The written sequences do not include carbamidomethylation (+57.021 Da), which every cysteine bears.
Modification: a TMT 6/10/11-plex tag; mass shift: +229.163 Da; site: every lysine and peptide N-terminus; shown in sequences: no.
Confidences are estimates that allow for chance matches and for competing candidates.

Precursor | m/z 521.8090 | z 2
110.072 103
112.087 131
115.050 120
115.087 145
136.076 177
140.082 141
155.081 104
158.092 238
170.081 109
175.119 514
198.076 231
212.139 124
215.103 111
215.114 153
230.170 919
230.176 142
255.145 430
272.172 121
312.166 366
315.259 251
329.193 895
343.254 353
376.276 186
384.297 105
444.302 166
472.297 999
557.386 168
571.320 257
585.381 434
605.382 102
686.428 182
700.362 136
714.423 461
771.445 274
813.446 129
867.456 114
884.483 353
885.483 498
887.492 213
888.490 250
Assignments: y1 +R = 175.119, y2 +P = 272.172, y3 +G = 329.193, y5 +LQ[+0.9840] = 571.320, y6 +E = 700.362, b1 +L = 343.254, b2 +E = 472.297, b3 +L = 585.381, b4 +Q[+0.9840] = 714.423, b5 +G = 771.445, y1-NH3 = 158.092, y2-NH3 = 255.145, y3-NH3 = 312.166, a1 = 315.259, a2 = 444.302, a3 = 557.386, a4 = 686.428, internal GP = 155.081, imm(R-NH3) = 112.087, cleaved tag = 230.170
Peptide: LELQ[+0.9840]GPR (fairly confident)
Molecular formula: C43[13C]4H80N11[15N]O14
Precursor mass error: +1.2 ppm
Matched intensity: 68%
Backbone bonds with an ion: 6 of 6
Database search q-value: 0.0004

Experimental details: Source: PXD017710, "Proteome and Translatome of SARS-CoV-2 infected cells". Species sampled: Homo sapiens. Sample details: run type: fraction series; material: cells; fraction: 2. The sample was digested using trypsin. Peptides were fragmented with HCD and the spectra were recorded on Q Exactive HF.